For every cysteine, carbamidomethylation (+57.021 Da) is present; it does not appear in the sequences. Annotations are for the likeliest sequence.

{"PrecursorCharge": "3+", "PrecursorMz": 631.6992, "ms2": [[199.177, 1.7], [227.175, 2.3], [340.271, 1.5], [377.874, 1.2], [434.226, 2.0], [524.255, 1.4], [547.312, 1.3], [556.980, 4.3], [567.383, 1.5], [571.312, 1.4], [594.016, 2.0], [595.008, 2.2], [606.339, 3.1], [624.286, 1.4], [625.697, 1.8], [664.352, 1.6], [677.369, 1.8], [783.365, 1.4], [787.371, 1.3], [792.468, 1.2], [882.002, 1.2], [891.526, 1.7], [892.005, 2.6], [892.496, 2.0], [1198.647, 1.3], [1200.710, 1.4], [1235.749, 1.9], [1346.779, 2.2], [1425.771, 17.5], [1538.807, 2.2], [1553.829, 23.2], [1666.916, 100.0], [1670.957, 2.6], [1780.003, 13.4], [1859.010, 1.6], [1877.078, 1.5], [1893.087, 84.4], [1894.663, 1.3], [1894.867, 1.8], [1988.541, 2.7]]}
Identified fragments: no ion series assigned
Possible sequences: unknown
Observed mass: 1892.076 Da

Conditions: Taxon: Mus musculus. Kidney tissue ground in liquid nitrogen and lysed in 8 M urea with deacetylase inhibitors (NAM, TSA). Proteins reduced with DTT, alkylated with iodoacetamide and digested with trypsin. Lactyl-lysine peptides enriched, analysed by LC-MS/MS on a timsTOF Pro. Sample conditions: material: kidney. Proteins were proteolysed with trypsin. What were the spectra measured on? timsTOF Pro. The software merged each recognised isotope cluster into one peak at charge 1.